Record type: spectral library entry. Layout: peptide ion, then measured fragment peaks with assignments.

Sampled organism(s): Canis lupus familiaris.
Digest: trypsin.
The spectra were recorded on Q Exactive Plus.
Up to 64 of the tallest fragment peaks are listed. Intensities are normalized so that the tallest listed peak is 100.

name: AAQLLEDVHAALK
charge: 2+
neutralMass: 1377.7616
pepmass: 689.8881
peakList:
- [101.0714, 100, "immonium Q"]
- [102.0551, 15, "immonium E"]
- [110.0716, 86, "immonium H"]
- [115.0870, 26, "a2"]
- [120.0810, 35]
- [136.0760, 22]
- [143.0815, 36, "b2"]
- [147.1129, 51, "y1"]
- [155.0815, 12]
- [156.0768, 14]
- [167.0813, 22]
- [172.0716, 11]
- [175.1190, 32]
- [185.0926, 18]
- [187.1440, 11]
- [200.1024, 17]
- [201.1235, 12]
- [214.1547, 16]
- [223.1553, 16]
- [242.1500, 11]
- [244.1649, 20]
- [251.1500, 22]
- [255.1088, 18]
- [260.1977, 21, "y2"]
- [266.1493, 34]
- [271.1403, 75, "b3"]
- [272.1742, 15]
- [273.1198, 16]
- [284.1617, 13]
- [294.1552, 11]
- [304.1643, 14]
- [306.1126, 23]
- [313.1866, 10, "internal-AQL"]
- [339.2030, 10]
- [369.1402, 36]
- [384.2238, 17, "b4"]
- [402.2709, 14, "y4"]
- [468.2119, 16]
- [488.2524, 16]
- [539.3306, 16, "y5"]
- [552.2421, 11]
- [567.8168, 14]
- [576.8215, 10]
- [587.3482, 11]
- [623.2856, 12]
- [638.3992, 12, "y6"]
- [645.8591, 12, "y12-NH3²⁺"]
- [654.8636, 10]
- [662.3479, 11]
- [731.3633, 17]
- [733.3832, 23]
- [736.3646, 17]
- [753.4202, 10, "y7"]
- [846.4531, 15]
- [849.4449, 14]
- [882.4713, 27, "y8"]
- [928.5455, 14]
- [959.5500, 19]
- [993.4622, 21]
- [995.5548, 39, "y9"]
- [1015.5728, 30]
- [1078.5189, 15]
- [1108.6450, 17, "y10"]
- [1308.7140, 10]
Estimated confidence: 99%